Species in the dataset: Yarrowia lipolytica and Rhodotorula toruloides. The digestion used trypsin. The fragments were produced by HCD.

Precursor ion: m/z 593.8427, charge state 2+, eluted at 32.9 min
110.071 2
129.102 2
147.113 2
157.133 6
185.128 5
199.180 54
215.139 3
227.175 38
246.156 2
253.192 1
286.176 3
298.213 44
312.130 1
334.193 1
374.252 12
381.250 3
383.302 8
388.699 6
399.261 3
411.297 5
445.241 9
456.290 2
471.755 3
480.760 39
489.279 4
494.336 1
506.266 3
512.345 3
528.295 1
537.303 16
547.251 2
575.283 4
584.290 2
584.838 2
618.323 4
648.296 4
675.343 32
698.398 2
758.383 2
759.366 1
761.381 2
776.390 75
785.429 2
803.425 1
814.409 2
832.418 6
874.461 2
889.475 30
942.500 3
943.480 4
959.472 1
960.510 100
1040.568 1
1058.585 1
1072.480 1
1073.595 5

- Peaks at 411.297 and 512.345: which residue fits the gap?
  A difference of 101.048 is observed; it matches threonine (T), residue mass 101.048.

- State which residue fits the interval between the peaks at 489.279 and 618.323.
  Taking the difference yields 129.044, in agreement with glutamate (E), residue mass 129.043.

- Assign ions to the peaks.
  147.11 is y1 +K | 374.25 is y3 +AR | 489.28 is y4 +D | 618.32 is y5 +E | 675.34 is y6 +G | 776.39 is y7 +T | 388.70 is y7^2 | 889.48 is y8 +I | 445.24 is y8^2 | 960.51 is y9 +A | 480.76 is y9^2 | 1073.60 is y10 +I | 537.30 is y10^2 | 227.18 is b2 +II | 298.21 is b3 +A | 411.30 is b4 +I | 512.35 is b5 +T | 1040.57 is b10 | 129.10 is y1-H2O | 758.38 is y7-H2O | 759.37 is y7-NH3 | 942.50 is y9-H2O | 943.48 is y9-NH3 | 471.76 is y9-H2O^2 | 528.30 is y10-H2O^2 | 494.34 is b5-H2O | 199.18 is a2 | 383.30 is a4 | 584.84 is parent-H2O^2 | 157.13 is IA-CO internal | 185.13 is IA internal | 215.14 is IT internal | 286.18 is AIT internal | 399.26 is IAIT internal

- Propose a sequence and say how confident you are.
  IIAITGEDARK - 0.99